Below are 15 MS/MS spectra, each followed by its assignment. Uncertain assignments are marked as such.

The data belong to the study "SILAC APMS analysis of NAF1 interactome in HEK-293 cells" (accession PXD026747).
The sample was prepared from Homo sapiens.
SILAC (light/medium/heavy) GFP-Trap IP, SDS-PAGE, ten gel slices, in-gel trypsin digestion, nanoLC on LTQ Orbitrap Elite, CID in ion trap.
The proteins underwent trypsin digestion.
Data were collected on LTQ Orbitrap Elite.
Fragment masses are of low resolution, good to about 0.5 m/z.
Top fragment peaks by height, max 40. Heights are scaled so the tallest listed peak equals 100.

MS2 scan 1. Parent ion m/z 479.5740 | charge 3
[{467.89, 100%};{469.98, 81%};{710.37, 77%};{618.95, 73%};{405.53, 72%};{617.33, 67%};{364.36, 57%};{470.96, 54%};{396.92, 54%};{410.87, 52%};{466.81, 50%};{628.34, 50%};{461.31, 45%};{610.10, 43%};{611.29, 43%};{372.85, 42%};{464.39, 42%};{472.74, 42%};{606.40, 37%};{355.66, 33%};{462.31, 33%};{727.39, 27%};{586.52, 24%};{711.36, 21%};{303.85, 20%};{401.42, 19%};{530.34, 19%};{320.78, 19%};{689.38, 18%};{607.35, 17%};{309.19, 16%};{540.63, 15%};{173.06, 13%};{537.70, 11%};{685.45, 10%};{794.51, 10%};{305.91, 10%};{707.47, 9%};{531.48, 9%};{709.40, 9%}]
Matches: {"R(+6)FDDAVVQSDM(ox)K(+4)": 0.40}
Precursor neutral mass: 1435.700 Da
Peak assignments: b6 2+ (355.66), y6 2+ (364.36), b7 2+ (405.53), y5 (628.34), y6-H2O (709.40), b6 (710.37), b6 isotope (711.36), y6 (727.39)

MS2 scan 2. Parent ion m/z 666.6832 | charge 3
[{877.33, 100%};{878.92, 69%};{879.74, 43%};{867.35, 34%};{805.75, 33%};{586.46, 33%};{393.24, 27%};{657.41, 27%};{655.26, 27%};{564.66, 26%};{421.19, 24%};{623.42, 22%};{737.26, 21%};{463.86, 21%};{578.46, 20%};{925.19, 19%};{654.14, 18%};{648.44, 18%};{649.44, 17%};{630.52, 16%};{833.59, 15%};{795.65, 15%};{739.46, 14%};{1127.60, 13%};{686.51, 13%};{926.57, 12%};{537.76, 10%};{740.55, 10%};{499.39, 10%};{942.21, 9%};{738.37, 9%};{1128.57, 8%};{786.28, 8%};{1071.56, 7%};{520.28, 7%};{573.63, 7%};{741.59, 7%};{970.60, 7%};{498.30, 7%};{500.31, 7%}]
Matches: {"LQFHNVK(+4)PEC(cam)LEAYNK(+4)": 0.99}
Precursor neutral mass: 1997.028 Da
Peak assignments: a4 (498.30), y4 (499.39), y9 2+ (564.66), y14 3+ (586.46), y10 2+ (630.52), y12 2+ (737.26), b6 (739.46), b13 2+ (786.28), y13 2+ (805.75), b14 2+ (867.35), y14 2+ (878.92), y9 (1127.60), y9 isotope (1128.57)

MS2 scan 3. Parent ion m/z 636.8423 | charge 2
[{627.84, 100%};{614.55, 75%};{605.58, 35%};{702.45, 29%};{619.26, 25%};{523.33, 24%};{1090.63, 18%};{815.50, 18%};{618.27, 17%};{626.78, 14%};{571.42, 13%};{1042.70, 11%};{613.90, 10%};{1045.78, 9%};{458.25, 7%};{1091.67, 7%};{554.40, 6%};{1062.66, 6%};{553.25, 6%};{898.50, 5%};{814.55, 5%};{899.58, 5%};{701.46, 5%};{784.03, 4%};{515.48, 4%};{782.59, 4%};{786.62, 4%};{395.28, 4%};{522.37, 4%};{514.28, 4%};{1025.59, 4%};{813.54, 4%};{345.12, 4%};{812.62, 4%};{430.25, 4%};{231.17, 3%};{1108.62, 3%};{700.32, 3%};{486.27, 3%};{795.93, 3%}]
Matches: {"TENLLGSYFPK(+4)": 0.99}
Precursor neutral mass: 1271.670 Da
Peak assignments: b3 (345.12), y3 (395.28), a4 (430.25), b4 (458.25), b5-H2O (553.25), b5-NH3 (554.40), b5 (571.42), parent-H2O 2+ (627.84), y6 (702.45), y7 (815.50), y9 (1042.70)

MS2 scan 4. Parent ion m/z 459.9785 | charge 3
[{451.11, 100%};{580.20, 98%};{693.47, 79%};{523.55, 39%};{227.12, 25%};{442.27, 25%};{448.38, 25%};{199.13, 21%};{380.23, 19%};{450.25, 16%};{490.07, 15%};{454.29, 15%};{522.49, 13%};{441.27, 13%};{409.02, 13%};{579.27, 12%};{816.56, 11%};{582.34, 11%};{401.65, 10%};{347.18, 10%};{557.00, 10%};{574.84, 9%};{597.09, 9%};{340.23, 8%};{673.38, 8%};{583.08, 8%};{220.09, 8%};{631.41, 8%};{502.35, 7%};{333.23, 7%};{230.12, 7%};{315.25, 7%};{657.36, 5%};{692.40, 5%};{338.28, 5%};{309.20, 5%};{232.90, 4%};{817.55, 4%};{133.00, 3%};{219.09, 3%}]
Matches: {"SK(+4)LPK(+4)PVQDLIK(+4)": 0.40}
Precursor neutral mass: 1376.914 Da
Peak assignments: b2 (220.09), b3-H2O (315.25), b3 (333.23), b7 2+ (380.23), y7 2+ (409.02), parent-H2O 3+ (454.29), y9 2+ (523.55), y10 2+ (580.20), y7 (816.56), y7 isotope (817.55)

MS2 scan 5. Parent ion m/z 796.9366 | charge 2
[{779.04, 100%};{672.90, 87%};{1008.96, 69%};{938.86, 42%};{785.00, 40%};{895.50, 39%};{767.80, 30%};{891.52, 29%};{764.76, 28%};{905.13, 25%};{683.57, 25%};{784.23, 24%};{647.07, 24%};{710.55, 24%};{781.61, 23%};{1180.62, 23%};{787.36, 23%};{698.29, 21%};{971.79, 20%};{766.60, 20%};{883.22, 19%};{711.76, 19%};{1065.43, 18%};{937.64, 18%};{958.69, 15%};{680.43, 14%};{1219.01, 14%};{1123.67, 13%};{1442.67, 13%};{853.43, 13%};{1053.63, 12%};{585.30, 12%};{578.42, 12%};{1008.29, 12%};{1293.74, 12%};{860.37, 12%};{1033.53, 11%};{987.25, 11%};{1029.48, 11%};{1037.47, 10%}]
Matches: {"GIELGDIQSSIESIK(+4)": 0.99}
Precursor neutral mass: 1591.859 Da
Peak assignments: b6 (585.30), y6 (680.43), b7 (698.29), y8 (895.50), y9 (1008.96), y10 (1123.67), y11 (1180.62), y12 (1293.74), b14 (1442.67)

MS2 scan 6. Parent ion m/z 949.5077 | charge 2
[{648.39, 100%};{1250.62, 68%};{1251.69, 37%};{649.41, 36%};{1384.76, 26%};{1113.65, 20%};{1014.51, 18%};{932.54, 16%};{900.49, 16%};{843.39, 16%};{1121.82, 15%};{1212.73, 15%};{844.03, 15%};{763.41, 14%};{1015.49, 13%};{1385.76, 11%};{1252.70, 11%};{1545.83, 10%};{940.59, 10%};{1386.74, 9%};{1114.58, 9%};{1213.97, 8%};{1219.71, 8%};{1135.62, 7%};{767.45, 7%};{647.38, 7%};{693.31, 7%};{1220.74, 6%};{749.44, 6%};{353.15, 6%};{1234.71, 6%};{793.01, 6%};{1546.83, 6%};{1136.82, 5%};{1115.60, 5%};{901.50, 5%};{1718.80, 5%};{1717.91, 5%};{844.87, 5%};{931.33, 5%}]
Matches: {"LVTSIGDVVNHDPVVGDR(+6)": 0.99}
Precursor neutral mass: 1897.001 Da
Peak assignments: y3 (353.15), y6 (648.39), y6 isotope (649.41), y14 2+ (749.44), y7 (763.41), b8-H2O (767.45), y16 2+ (843.39), y8 (900.49), y8 isotope (901.50), parent-H2O 2+ (940.59), y9 (1014.51), y9 isotope (1015.49), y10 (1113.65), y10 isotope (1114.58), b11 (1135.62), b11 isotope (1136.82), y11 (1212.73), b12 (1250.62), b12 isotope (1251.69), y13 (1384.76), y13 isotope (1385.76), b15 (1545.83), b15 isotope (1546.83), b17 (1717.91), b17 isotope (1718.80)

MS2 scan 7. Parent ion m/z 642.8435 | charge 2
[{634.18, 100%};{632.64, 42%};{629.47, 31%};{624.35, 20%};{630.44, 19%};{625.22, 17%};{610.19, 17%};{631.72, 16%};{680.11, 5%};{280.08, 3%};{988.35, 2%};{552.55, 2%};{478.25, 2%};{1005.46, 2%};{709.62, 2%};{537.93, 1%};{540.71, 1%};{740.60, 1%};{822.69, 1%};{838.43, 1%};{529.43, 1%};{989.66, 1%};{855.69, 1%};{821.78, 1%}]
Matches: {"QATENAK(+4)EEVR(+6)": 0.40}
Precursor neutral mass: 1283.672 Da
Peak assignments: y2 (280.08), b10 2+ (552.55), parent-H2O 2+ (634.18), b9-NH3 (988.35), b9 (1005.46)

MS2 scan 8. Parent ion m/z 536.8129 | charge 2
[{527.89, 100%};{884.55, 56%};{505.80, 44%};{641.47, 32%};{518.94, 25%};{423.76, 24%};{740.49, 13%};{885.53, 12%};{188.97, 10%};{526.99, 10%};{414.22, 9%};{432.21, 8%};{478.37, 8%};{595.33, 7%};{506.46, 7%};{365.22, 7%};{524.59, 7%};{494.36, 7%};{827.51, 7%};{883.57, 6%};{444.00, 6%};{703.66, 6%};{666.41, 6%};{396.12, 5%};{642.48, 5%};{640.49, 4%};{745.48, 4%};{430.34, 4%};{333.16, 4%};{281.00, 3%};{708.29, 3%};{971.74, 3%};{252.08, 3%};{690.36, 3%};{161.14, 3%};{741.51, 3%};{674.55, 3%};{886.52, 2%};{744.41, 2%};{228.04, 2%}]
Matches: {"TSGSVYITLK(+4)": 0.99}
Precursor neutral mass: 1071.611 Da
Peak assignments: a2 (161.14), b2 (188.97), b3-H2O (228.04), b4 (333.16), y3 (365.22), b5-H2O (414.22), b5 (432.21), y4 (478.37), parent-H2O 2+ (527.89), b6 (595.33), y5 (641.47), y5 isotope (642.48), b7-H2O (690.36), b7 (708.29), y6 (740.49), y6 isotope (741.51), y7 (827.51), y8 (884.55), y8 isotope (885.53)

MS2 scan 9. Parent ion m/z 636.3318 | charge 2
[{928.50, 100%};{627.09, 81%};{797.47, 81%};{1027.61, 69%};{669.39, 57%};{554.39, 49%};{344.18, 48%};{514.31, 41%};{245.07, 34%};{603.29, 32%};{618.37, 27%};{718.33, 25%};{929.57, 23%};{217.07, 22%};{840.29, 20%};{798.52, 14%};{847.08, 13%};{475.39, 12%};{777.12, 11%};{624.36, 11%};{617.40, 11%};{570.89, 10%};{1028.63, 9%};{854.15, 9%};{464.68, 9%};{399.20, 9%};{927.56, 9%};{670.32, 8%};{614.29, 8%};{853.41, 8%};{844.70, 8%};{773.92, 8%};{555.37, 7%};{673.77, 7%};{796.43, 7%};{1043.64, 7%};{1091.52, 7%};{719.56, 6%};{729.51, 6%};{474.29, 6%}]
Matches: {"MLVMQDPIYR(+6)": 0.99}
Precursor neutral mass: 1270.649 Da
Peak assignments: a2 (217.07), b2 (245.07), b3 or y2 (344.18), y6 2+ (399.20), y7 2+ (464.68), b4 (475.39), y8 2+ (514.31), y4 (554.39), y4 isotope (555.37), y9 2+ (570.89), b5 (603.29), parent-H2O 2+ (627.09), y5 (669.39), y5 isotope (670.32), b6 (718.33), y6 (797.47), y6 isotope (798.52), y7 (928.50), y7 isotope (929.57), y8 (1027.61), y8 isotope (1028.63), b9 (1091.52)

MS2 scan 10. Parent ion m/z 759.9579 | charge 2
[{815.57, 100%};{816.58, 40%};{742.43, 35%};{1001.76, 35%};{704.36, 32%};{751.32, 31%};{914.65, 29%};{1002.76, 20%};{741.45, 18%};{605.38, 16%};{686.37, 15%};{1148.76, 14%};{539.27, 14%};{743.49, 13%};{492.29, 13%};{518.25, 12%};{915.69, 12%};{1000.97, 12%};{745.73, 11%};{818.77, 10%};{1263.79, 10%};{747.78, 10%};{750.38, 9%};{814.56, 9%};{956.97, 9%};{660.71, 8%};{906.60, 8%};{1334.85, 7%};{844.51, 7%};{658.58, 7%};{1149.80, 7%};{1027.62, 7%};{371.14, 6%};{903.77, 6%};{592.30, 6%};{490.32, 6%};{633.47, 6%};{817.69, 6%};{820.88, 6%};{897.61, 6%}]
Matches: {"LAADFSVPLIIDIK(+4)": 0.99}
Precursor neutral mass: 1517.901 Da
Peak assignments: b4 (371.14), a5 (490.32), y4 (492.29), b5 (518.25), b6 or y5 (605.38), b7-H2O (686.37), b7 (704.36), parent-H2O 2+ (751.32), y7 (815.57), y7 isotope (816.58), y8-NH3 (897.61), y8 (914.65), y8 isotope (915.69), y9 (1001.76), y9 isotope (1002.76), b10 (1027.62), y10 (1148.76), y10 isotope (1149.80), y11 (1263.79), y12 (1334.85)

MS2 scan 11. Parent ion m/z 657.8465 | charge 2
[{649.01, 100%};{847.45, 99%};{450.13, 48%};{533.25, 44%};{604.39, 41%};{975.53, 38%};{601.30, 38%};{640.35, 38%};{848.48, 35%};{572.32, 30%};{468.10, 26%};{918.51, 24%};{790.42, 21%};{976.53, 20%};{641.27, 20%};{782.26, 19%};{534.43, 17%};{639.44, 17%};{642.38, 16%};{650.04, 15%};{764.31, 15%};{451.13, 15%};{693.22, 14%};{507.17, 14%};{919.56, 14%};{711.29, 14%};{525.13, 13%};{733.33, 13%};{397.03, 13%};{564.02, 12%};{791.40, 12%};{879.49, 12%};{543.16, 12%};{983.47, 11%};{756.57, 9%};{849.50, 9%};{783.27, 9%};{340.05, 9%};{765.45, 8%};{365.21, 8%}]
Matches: {"GGGPAGAGGEAPAALR(+6)": 0.99}
Precursor neutral mass: 1313.678 Da
Peak assignments: b5 (340.05), y3 (365.21), b6 (397.03), b7-H2O (450.13), b7-H2O isotope (451.13), b7 (468.10), b8-H2O (507.17), b8 (525.13), y5 (533.25), y5 isotope (534.43), y13 2+ (572.32), y14 2+ (601.30), y6 (604.39), parent-H2O 2+ (649.01), b10-H2O (693.22), b10 (711.29), y7 (733.33), b11-H2O (764.31), b11-H2O isotope (765.45), b11 (782.26), b11 isotope (783.27), y8 (790.42), y8 isotope (791.40), y9 (847.45), y9 isotope (848.48), b12 (879.49), y10 (918.51), y10 isotope (919.56), y11 (975.53), y11 isotope (976.53)

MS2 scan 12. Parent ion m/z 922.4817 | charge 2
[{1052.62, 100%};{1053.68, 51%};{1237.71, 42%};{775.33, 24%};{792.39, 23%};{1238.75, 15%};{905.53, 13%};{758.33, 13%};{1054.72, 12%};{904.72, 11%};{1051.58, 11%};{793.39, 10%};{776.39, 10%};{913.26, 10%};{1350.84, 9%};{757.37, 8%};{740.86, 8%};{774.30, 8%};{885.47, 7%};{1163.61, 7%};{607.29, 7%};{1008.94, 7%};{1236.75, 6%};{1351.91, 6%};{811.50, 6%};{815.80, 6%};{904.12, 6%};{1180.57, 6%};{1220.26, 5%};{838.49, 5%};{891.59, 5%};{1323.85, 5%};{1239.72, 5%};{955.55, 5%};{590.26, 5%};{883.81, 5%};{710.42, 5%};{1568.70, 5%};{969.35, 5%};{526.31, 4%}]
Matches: {"FTNMLGQPGSTALDLFK(+4)": 0.99}
Precursor neutral mass: 1842.949 Da
Peak assignments: y4 (526.31), b5-NH3 (590.26), b5 (607.29), y6 (710.42), b7-H2O (774.30), b7-NH3 (775.33), b7-NH3 isotope (776.39), b7 (792.39), b7 isotope (793.39), y7 (811.50), parent-H2O 2+ (913.26), y9 (955.55), y10 (1052.62), y10 isotope (1053.68), y11-NH3 (1163.61), y11 (1180.57), y12 (1237.71), y12 isotope (1238.75), y13 (1350.84), y13 isotope (1351.91)

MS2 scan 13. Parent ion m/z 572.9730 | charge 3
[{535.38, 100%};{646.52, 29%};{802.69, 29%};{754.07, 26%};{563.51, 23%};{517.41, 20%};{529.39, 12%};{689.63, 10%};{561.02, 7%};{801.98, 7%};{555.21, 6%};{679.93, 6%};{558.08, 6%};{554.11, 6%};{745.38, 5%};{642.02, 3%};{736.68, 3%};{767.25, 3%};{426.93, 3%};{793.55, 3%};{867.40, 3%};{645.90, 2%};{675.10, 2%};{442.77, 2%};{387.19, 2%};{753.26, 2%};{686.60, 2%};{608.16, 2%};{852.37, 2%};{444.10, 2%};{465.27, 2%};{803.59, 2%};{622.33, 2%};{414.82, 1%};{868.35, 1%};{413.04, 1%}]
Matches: {"LPETNLFETEETR(+6)K(+4)": 0.60}
Precursor neutral mass: 1715.897 Da
Peak assignments: y13-H2O 3+ (529.39), y13 3+ (535.38), b5 (555.21), y11 2+ (689.63), y12 2+ (754.07), y13 2+ (802.69)

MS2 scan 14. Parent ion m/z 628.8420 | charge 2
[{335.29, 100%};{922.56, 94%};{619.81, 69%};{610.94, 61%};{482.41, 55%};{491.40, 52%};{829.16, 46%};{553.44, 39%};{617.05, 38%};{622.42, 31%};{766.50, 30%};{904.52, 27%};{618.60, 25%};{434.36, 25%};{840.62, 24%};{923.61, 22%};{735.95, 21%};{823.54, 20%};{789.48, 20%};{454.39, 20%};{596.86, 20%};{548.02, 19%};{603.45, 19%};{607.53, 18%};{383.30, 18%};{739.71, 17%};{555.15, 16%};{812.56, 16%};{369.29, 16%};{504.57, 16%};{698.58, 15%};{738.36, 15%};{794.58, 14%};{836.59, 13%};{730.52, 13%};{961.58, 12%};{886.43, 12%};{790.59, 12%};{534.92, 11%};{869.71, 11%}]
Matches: {"AYVSTLMGVPGR(+6)": 0.99}
Precursor neutral mass: 1255.669 Da
Peak assignments: y3 (335.29), y4 (434.36), y5 (491.40), parent-H2O 2+ (619.81), y6 (622.42), b7 (766.50), b8 (823.54), y8 (836.59), b9-H2O (904.52), b9 (922.56), y9 (923.61)

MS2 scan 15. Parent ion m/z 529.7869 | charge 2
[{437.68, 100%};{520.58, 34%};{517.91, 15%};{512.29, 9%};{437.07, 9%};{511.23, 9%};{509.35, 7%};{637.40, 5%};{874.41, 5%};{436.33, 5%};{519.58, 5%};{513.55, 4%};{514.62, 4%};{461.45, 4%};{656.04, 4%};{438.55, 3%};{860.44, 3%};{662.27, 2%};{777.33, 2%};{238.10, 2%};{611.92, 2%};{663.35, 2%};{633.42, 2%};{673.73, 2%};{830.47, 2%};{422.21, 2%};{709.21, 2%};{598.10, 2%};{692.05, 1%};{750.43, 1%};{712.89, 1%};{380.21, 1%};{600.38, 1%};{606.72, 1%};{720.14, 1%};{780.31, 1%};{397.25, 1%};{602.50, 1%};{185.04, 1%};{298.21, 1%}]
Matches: not identified
Precursor neutral mass: 1057.559 Da